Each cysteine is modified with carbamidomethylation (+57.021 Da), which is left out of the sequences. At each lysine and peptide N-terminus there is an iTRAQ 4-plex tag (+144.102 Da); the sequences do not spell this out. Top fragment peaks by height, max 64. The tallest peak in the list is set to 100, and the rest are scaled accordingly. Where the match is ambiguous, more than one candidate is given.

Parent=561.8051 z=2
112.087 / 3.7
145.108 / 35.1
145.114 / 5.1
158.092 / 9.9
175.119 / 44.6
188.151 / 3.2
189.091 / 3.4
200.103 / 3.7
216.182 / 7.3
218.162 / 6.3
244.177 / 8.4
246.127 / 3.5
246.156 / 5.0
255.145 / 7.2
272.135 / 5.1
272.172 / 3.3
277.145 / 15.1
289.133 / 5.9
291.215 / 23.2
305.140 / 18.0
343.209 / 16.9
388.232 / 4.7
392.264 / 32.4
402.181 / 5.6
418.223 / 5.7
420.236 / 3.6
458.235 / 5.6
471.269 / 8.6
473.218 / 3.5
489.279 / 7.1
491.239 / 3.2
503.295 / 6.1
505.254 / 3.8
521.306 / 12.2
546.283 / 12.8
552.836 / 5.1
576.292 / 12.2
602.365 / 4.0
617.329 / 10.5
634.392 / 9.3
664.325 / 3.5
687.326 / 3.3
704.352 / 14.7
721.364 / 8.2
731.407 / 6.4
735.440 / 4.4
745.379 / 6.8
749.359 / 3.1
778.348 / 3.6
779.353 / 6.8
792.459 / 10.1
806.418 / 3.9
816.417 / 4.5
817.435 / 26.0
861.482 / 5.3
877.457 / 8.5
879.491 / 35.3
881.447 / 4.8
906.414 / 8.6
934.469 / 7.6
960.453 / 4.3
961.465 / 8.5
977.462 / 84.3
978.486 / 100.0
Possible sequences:
1) PTYTNLNR	85%
2) other	15%
Modifications: only the fixed ones
Molecular formula: C46[13C]3H79N14[15N]O15
Theoretical neutral mass: 1121.5951 Da
Share of listed intensity explained: 17%
Bond coverage: 4 of 7
Measured neutral mass: 1121.596 Da
Annotation: 112.087 imm. R-NH3 | 145.108 whole tag | 158.092 y1-NH3+ | 175.119 y1+ | 272.135 y2-NH3+ | 343.209 b2+ | 721.364 b5+ | 881.447 y7+

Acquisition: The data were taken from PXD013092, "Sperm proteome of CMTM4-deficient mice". Taxonomy: Mus musculus. Recorded for this sample: material: sperm; itraq mix: Cmtm4 knockout and wild type. For digestion, trypsin was used. Instrument for these spectra: Q Exactive.